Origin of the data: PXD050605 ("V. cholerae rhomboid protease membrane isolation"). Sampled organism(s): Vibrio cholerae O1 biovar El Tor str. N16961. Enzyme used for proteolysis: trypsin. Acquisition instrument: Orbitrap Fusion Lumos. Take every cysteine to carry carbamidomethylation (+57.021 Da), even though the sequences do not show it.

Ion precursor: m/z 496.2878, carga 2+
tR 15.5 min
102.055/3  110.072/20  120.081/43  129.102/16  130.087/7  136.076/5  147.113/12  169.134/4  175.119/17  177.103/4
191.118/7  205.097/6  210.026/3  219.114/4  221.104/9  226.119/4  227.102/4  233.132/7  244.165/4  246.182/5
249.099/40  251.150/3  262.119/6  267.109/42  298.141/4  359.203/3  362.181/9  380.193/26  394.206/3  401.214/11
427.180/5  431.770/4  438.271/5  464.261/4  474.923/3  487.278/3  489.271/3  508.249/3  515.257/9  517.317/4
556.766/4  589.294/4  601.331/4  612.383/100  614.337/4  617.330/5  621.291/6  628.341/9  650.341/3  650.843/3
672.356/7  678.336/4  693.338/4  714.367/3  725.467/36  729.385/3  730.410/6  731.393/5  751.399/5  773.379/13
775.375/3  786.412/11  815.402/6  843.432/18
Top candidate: EHLPQVIR
Estimated confidence: 98%
Other candidates: none
Precursor mass error: -0.0 ppm
Matched intensity: 49%
Bond coverage: 4 of 7
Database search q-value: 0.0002
Protein match: Fatty acid metabolism regulator protein (fadR, Q9KQU8)
Residues: 246-253
Protein's organism: Vibrio cholerae
Fragment ions:
102.055/3[a_1]  110.072/20[imm H]  120.081/43[?]  129.102/16[?]  130.087/7[?]  136.076/5[?]  147.113/12[?]  169.134/4[?]  175.119/17[y_1]  177.103/4[?]
191.118/7[?]  205.097/6[?]  210.026/3[?]  219.114/4[?]  221.104/9[?]  226.119/4[int. PQ]  227.102/4[?]  233.132/7[?]  244.165/4[?]  246.182/5[?]
249.099/40[b_2-H2O]  251.150/3[int. HL]  262.119/6[?]  267.109/42[b_2]  298.141/4[?]  359.203/3[?]  362.181/9[b_3-H2O]  380.193/26[b_3]  394.206/3[?]  401.214/11[?]
427.180/5[?]  431.770/4[y_7 2+]  438.271/5[int. LPQV]  464.261/4[?]  474.923/3[?]  487.278/3[p-H2O 2+]  489.271/3[?]  508.249/3[?]  515.257/9[?]  517.317/4[?]
556.766/4[?]  589.294/4[?]  601.331/4[?]  612.383/100[y_5]  614.337/4[?]  617.330/5[?]  621.291/6[?]  628.341/9[?]  650.341/3[?]  650.843/3[?]
672.356/7[?]  678.336/4[?]  693.338/4[?]  714.367/3[?]  725.467/36[y_6]  729.385/3[?]  730.410/6[?]  731.393/5[?]  751.399/5[?]  773.379/13[?]
775.375/3[?]  786.412/11[?]  815.402/6[?]  843.432/18[?]
Looks chimeric with: FGGTLNPER, charge 2, m/z 495.75; its peaks: b_2 205.10, b_3 262.12, y_3 401.21, y_4 515.26, y_5 628.34, y_6 729.39, y_7 786.41, y_8 843.43